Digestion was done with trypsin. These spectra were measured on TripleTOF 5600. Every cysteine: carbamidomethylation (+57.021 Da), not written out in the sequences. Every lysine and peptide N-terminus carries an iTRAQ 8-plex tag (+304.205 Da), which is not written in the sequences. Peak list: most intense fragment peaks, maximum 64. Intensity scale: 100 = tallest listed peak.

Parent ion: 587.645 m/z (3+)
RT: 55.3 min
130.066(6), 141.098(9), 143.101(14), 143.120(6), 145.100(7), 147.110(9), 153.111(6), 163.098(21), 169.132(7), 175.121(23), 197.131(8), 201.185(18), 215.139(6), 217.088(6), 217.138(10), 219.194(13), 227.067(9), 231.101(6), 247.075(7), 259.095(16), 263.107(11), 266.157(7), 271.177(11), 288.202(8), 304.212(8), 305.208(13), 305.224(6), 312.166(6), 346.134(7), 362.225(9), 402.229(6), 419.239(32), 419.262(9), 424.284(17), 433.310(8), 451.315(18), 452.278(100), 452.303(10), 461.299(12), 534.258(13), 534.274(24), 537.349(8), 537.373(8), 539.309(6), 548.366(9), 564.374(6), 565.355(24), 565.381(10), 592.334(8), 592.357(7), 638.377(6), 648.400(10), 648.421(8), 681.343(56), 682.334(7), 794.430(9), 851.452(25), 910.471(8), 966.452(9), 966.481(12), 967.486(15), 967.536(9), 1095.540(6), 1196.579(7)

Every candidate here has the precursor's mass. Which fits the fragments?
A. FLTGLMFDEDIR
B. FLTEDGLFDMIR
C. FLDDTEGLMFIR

Pick B, FLTEDGLFDMIR.

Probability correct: 0.99
Explained peaks:
  175.121 y1
  288.202 y2
  419.239 y3
  534.274 y4
  681.343 y5
  794.430 y6
  851.452 y7
  966.481 y8
  1095.540 y9
  1196.579 y10
  452.278 b1
  565.355 b2
  910.471 b5
  967.486 b6
  271.177 y2-NH3
  648.400 b3-H2O
  424.284 a1
  537.373 a2
  197.131 int LT-H2O
  215.139 int LT
  231.101 int TE
  247.075 int DM